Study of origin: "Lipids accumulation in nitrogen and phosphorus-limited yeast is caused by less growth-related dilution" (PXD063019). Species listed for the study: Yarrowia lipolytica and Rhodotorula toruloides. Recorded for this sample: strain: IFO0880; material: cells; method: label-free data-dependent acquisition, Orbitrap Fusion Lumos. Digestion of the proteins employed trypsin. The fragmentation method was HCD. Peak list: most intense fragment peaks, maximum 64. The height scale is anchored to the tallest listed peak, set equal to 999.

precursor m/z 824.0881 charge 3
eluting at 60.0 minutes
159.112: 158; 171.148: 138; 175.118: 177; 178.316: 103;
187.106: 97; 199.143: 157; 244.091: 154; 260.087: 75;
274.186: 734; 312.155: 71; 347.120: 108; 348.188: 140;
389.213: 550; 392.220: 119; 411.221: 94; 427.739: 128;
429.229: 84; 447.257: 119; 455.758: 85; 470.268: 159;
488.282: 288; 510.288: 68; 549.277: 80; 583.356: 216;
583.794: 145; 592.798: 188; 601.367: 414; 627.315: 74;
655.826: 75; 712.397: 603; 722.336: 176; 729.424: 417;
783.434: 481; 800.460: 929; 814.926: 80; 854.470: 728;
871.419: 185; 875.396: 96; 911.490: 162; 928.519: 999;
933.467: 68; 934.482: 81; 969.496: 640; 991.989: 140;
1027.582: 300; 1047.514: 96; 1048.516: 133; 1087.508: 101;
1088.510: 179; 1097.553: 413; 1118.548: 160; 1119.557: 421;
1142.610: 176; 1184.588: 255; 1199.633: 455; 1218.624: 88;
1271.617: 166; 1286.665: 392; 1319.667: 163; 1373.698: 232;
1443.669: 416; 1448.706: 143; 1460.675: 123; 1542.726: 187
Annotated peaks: 175.12 y1; 244.09 internal DQ; 260.09 internal SGD; 274.19 y2; 347.12 internal SSGD; 348.19 b6-NH3(2+); 389.21 y3; 392.22 b7(2+); 427.74 b8(2+); 455.76 y8-H2O(2+); 470.27 b4; 488.28 y4; 549.28 b10(2+); 583.36 b5; 583.79 b11-H2O(2+); 592.80 b11(2+); 601.37 y5; 712.40 b6; 722.34 b14(2+); 729.42 y6; 783.43 b7; 800.46 y7; 854.47 b8; 871.42 b17(2+); 911.49 y8-NH3; 928.52 y8; 969.50 b9; 991.99 b19(2+); 1027.58 y9; 1097.55 b10; 1142.61 y10; 1184.59 b11; 1199.63 y11; 1271.62 b12; 1286.67 y12; 1373.70 y13; 1443.67 b14; 1542.73 b15
Proposed sequence: RLAELEAADQSSGDVQAQLVDVR (high)
Elemental formula: C102H172N32O39
Calculated mass: 2469.2459 Da
Matched intensity: 79%
Backbone bonds with an ion: 19 of 22
Stretches of unproven order: R1-E4